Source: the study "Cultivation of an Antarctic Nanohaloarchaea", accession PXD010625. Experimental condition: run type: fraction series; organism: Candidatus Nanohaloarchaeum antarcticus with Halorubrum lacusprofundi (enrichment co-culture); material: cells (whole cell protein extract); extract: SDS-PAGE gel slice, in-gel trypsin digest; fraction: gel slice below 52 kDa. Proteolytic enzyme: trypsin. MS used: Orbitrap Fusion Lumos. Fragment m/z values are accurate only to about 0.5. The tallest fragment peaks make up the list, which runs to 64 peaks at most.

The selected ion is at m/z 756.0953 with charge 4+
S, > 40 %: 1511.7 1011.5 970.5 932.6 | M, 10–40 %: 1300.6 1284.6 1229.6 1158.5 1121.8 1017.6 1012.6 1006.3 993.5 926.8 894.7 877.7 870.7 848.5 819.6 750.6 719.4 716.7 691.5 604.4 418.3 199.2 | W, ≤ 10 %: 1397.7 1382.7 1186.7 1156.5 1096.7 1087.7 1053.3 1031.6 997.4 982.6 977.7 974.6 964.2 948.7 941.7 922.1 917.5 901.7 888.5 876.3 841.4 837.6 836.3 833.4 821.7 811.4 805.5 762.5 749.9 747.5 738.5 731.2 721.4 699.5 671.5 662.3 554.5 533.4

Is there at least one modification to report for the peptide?
Yes, it bears carbamidomethylation on C11.

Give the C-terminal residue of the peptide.
Arginine (R).

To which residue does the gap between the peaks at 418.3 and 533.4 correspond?
The difference is 115.1, which corresponds to aspartate (D), residue mass 115.0.

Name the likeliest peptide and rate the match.
IIDATHEHAAC(cam)YKPNAAFYEDADGWR (prob. 0.99)

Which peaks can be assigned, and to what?
- b17(2+), 932.6
- y13, 1511.7
- y8, 1011.5
- y25(3+) or b9-H2O, 970.5
- y9, 1158.5
- y7, 848.5
- y6, 719.4
- b18(2+), 1006.3
- a2, 199.2
- y19(2+), 1121.8
- y5, 604.4
- y10, 1229.6
- y3, 418.3
- y8 iso1, 1012.6
- y17(2+), 1017.6
- y8-H2O, 993.5
- y22(3+), 870.7
- y11, 1300.6
- b7-H2O, 762.5
- y18(2+), 1053.3
- b8, 917.5
- a10, 1031.6
- y4, 533.4
- b19(2+), 1087.7
- b12, 1382.7
- y14-H2O(2+), 811.4
- y12-NH3, 1397.7

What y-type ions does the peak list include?
y3, y4, y5, y6, y7, y8, y9, y10, y11, y13, y17, y18, y19 and y22.

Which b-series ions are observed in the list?
b8, b12, b17, b18 and b19.